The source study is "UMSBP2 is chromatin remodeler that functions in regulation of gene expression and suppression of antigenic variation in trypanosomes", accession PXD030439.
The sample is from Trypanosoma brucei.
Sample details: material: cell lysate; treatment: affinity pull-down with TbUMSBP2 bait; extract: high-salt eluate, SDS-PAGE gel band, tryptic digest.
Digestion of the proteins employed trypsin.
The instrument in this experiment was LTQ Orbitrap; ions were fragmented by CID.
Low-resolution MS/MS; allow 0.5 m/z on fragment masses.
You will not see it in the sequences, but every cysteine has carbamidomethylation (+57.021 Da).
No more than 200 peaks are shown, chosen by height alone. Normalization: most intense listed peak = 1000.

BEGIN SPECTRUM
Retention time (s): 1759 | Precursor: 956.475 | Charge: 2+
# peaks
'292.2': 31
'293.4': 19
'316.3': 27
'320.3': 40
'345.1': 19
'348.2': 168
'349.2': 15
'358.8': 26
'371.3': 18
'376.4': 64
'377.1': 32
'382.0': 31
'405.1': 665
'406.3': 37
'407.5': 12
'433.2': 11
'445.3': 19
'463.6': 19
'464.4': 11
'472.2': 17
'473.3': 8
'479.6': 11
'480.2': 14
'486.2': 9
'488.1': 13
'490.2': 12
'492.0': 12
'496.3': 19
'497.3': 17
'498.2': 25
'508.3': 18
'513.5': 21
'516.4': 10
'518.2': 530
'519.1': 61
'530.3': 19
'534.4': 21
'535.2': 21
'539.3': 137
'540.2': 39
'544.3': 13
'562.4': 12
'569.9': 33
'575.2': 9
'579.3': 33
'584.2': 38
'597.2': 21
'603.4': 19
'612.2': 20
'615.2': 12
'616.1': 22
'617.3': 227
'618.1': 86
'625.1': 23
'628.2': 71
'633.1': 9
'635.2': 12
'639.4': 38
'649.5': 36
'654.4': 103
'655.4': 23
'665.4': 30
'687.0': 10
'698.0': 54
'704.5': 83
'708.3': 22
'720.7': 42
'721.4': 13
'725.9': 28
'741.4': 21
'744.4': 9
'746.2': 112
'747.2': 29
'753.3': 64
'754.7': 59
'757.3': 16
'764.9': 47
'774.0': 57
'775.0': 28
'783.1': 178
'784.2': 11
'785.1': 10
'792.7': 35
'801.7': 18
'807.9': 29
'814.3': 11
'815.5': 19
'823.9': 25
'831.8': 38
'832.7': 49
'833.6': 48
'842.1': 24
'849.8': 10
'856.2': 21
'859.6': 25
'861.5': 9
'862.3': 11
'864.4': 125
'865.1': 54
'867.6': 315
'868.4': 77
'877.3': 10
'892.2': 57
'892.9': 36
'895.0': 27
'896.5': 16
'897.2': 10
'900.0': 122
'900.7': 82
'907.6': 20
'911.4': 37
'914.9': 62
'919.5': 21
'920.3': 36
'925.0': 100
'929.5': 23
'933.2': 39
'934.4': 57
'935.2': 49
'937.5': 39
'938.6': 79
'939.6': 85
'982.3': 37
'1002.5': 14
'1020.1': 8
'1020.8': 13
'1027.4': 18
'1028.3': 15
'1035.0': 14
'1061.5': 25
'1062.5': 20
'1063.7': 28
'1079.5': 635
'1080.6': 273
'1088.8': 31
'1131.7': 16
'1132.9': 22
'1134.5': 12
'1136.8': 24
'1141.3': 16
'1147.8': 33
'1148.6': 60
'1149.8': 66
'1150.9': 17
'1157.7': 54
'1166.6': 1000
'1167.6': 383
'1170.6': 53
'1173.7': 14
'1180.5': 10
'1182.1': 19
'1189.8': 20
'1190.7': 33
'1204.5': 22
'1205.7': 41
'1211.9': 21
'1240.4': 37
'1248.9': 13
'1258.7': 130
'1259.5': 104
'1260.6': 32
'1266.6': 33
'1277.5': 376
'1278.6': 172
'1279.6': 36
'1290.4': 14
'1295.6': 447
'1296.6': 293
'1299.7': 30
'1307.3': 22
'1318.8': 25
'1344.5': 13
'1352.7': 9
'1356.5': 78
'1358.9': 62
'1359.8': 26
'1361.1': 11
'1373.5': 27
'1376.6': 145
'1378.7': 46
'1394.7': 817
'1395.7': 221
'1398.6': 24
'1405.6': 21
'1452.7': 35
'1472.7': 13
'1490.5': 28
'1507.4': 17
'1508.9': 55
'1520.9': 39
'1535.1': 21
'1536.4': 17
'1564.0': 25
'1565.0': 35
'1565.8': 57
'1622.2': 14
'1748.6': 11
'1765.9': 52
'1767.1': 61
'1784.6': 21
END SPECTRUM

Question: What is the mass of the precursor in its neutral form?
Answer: Applying (m/z − 1.00728) × 2 yields 1910.935 Da.

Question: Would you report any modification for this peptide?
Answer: Yes, the peptide bears acetylation on the N-terminus.

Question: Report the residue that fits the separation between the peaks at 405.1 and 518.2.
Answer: Observed 113.1, residue mass 113.1, matched to leucine or isoleucine (L/I).

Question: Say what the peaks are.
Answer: 539.3 = y4, 654.4 = y5, 753.3 = y6, 867.6 = y7, 1079.5 = y9, 1166.6 = y10, 1295.6 = y11, 1394.7 = y12, 783.1 = y14(2+), 864.4 = y15(2+), 900.0 = y16(2+), 348.2 = b3, 405.1 = b4, 518.2 = b5, 617.3 = b6, 746.2 = b7, 1258.7 = b12, 1765.9 = b16, 1061.5 = y9-18, 1148.6 = y10-18, 1277.5 = y11-18, 1376.6 = y12-18, 1356.5 = b13-17, 377.1 = a4, 406.3 = b4 M+1, 519.1 = b5 M+1, 540.2 = y4 M+1, 618.1 = b6 M+1, 655.4 = y5 M+1, 747.2 = b7 M+1, 868.4 = y7 M+1, 1062.5 = y9-18 M+1, 1080.6 = y9 M+1, 1167.6 = y10 M+1, 1278.6 = y11-18 M+1, 1296.6 = y11 M+1, 1395.7 = y12 M+1, 1767.1 = b16 M+1

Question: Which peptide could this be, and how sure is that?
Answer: (+42.01)-AAYGIVESPDNVDYKTK
Certainty: 99%
Close rivals: n/a

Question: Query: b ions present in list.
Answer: b3, b4, b5, b6, b7, b12 and b16.

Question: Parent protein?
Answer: Elongation initiation factor 2 alpha subunit, putative (Tb03.27C5.290, Q57ZM2), residues 2 to 18.

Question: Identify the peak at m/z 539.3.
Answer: The ion observed at m/z 539.3 is y4. It represents the last 4 residues (YKTK), charge 1+.